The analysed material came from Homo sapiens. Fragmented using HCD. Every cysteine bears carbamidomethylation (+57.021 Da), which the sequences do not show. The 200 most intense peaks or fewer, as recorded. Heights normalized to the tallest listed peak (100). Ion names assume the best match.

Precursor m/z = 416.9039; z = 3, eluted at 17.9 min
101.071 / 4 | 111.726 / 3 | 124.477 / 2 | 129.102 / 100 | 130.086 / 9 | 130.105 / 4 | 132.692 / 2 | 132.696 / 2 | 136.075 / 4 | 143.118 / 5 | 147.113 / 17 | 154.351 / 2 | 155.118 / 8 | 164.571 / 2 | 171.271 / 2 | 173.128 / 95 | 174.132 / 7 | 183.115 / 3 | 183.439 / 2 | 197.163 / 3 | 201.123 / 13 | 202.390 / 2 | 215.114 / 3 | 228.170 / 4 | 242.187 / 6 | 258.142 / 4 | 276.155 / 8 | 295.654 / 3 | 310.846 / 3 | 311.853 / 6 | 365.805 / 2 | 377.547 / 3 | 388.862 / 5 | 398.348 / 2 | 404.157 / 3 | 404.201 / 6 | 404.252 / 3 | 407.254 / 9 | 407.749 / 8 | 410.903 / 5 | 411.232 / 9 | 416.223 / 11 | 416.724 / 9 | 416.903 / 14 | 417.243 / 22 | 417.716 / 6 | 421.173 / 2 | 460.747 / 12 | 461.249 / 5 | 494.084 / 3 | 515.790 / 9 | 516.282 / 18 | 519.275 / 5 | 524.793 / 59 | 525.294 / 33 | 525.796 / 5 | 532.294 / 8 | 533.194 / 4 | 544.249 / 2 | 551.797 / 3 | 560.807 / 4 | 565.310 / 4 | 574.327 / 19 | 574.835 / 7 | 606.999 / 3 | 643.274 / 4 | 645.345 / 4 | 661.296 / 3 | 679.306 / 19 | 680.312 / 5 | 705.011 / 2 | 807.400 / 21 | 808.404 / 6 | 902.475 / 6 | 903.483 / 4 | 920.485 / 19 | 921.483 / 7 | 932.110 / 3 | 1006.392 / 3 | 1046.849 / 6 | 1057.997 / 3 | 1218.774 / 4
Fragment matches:
y1+: 147.11
y2+: 276.16
y3+: 404.25
y4+: 519.28
y5+: 679.31
y6+: 807.40
y6++: 404.20
y7+: 920.49
y7++: 460.75
y8++: 524.79
y9++: 574.33
b2+: 201.12
b9++: 551.80
y1-H2O+: 129.10
y1-NH3+: 130.09
y2-H2O+: 258.14
y5-H2O+: 661.30
y7-H2O+: 902.48
y8-H2O++: 515.79
y8-NH3++: 516.28
a2+: 173.13
precursor-H2O+++: 410.90
precursor-NH3+++: 411.23
precursor+++: 416.90
internal VK: 228.17
internal KI: 242.19
internal KCD: 404.16
y1-H2O+ M+1: 130.11
a2+ M+1: 174.13
y7++ M+1: 461.25
y8++ M+1: 525.29
y8++ M+2: 525.80
y5+ M+1: 680.31
y6+ M+1: 808.40
y7-H2O+ M+1: 903.48
y7+ M+1: 921.48
Rank 1: TVKIKCDKEK
Certainty: 0.99
Formula: C53H97N15O17S; Matched intensity: 73%; Neutral mass: 1247.690 Da; Residues the ladder does not order: none